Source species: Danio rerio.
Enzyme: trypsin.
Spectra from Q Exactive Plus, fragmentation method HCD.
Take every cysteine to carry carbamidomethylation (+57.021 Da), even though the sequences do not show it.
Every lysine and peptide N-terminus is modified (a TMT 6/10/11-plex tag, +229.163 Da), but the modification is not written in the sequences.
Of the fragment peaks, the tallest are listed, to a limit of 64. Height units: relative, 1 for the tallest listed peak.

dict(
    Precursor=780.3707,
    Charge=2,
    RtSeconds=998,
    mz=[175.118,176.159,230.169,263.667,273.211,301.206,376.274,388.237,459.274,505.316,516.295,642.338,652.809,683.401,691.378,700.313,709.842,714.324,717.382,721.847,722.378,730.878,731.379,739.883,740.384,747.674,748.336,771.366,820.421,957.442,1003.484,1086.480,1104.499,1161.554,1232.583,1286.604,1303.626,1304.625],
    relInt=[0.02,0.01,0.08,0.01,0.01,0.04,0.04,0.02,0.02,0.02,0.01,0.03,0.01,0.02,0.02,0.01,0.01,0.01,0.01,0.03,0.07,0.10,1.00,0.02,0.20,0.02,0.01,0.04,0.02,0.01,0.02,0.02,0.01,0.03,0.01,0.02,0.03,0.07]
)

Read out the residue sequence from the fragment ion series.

For the precursor at m/z 780.3707 in charge state 2+, the neutral mass is 1558.727 Da.

Reading from the C-terminal end, the y series starts at water plus a proton (19.018):
y1 376.274: +357.256 = K(+229.16)
y2 505.316: +129.042 = E
y? 691.378: +186.062 = tentatively W, or A + D, or E + G, order unknown
y? 820.421: +129.043 = E
Going from the last y ion to the whole peptide (MH+): 739.31 = residues left unassigned

Here is the b series, read from the N-terminus and starting from a proton (1.007):
b1 301.206: +300.199 = A with the terminal +229.16
b2 388.237: +87.031 = S
b3 459.274: +71.037 = A
b4 516.295: +57.021 = G

Joining the ladders at b 516.295 and y 820.421: 224.03 = residues left unassigned

Combined: ASAG<gap 224.03>E<gap 186.062>EK. These steps give only the mass of each gap.

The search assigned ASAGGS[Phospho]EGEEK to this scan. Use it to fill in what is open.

The gap of 224.03 is GS[Phospho], calculated 224.020.
The gap of 186.062 is GE, calculated 186.064.
Total: 1558.728 Da calculated, 1558.727 Da from the precursor.

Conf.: confident
Fragment annotation: 731.379 p-H3PO4²⁺, 230.169 cleaved tag, 771.366 p-H2O²⁺, 301.206 b1, 376.274 y1, 1161.554 y10-H3PO4, 642.338 b6-H3PO4, 691.378 y4, 820.421 y5, 459.274 b3, 388.237 b2, 505.316 y2, 1003.484 y8-H3PO4, 1086.480 b10-H3PO4, 957.442 b9-H3PO4, 273.211 a1, 516.295 b4